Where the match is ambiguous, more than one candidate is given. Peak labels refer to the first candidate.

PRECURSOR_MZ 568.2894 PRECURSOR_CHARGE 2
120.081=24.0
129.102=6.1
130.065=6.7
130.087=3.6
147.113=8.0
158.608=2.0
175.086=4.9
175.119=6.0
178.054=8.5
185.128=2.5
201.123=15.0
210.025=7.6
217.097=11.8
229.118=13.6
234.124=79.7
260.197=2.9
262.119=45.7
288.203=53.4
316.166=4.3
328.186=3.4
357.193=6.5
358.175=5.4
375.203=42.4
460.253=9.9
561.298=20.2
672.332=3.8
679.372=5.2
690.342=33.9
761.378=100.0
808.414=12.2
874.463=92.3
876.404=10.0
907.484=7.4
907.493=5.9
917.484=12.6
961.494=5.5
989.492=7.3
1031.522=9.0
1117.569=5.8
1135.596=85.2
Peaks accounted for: 175.119 (y1+ +R) | 288.203 (y2+ +I) | 460.253 (y4+ +GD) | 561.298 (y5+ +T) | 690.342 (y6+ +E) | 761.378 (y7+ +A) | 874.463 (y8+ +L) | 262.119 (b2+ +NF) | 375.203 (b3+ +L) | 672.332 (y6-H2O+) | 357.193 (b3-H2O+) | 358.175 (b3-NH3+) | 234.124 (a2+) | 185.128 (LA internal) | 201.123 (DI-CO internal) | 229.118 (DI internal) | 120.081 (imm F)
Likeliest peptide: NFLAETGDIR
Certainty: 0.99
Elemental formula: C49H78N14O17; Calculated monoisotopic mass: 1134.5669 Da; Error: -2.4 ppm; Taxon: Escherichia coli; Neutral mass: 1134.564 Da

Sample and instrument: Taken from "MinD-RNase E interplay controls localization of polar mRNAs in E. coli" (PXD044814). Material from Escherichia coli was analysed. The study asks which proteins localize E. coli mRNAs to the cell poles. Polar transcripts tagged with MS2 binding sites, or an untagged binding-site control, were expressed in a minicell-producing strain. Proteins bound to MS2-GFP were pulled down from purified minicells with anti-GFP and identified by LC-MS/MS. Experimental condition: strain: chi1488 (minicell-producing); material: minicells (cell poles); extract: anti-GFP pull-down of MS2-GFP-bound RNA, on-bead tryptic digest. Peptides were generated by digestion with trypsin. Data acquired on Q Exactive Plus. The software merged each recognised isotope cluster into one peak at charge 1.